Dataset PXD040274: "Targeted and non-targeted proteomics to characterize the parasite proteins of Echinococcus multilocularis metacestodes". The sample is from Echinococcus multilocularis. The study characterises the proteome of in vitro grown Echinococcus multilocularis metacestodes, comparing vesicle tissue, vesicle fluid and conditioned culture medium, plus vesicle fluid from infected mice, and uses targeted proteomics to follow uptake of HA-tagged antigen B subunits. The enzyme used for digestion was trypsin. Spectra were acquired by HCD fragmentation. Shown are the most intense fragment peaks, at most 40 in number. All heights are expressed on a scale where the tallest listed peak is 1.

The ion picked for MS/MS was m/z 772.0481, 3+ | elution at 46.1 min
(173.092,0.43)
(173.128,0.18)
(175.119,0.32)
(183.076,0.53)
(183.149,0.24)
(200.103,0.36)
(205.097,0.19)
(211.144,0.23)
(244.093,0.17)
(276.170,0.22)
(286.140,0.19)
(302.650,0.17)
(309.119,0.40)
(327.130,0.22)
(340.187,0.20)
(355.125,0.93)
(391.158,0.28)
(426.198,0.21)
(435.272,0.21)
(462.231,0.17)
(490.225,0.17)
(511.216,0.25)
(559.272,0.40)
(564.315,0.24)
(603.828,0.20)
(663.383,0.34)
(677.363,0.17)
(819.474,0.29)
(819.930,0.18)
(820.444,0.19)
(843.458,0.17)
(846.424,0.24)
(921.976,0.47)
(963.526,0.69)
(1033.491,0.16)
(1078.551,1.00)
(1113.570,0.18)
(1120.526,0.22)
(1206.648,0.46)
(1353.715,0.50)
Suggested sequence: EAGDVGFADVFKDGSGVVEFLR
Estimated confidence: 0.99
Error: -2.3 ppm
Bond coverage: 11 of 21
Species: Echinococcus multilocularis
Residues the ladder does not order: E1-V5, G6-F7, A8-V10, G14-S15, G16-V17, F20-L21
Fragment ions: 1078.551 (y10); 355.125 (b4-H2O); 963.526 (y9); 183.076 (b2-H2O); 1353.715 (y12); 921.976 (y17++); 1206.648 (y11); 173.092 (a2); 663.383 (y5); 175.119 (y1); 819.474 (y7); 511.216 (b6-H2O); 564.315 (y4); 276.170 (internal FK); 435.272 (y3); 603.828 (y11++); 205.097 (internal GF); 286.140 (internal ADV); 819.930 (y15++); 677.363 (y12++); 244.093 (internal AGD)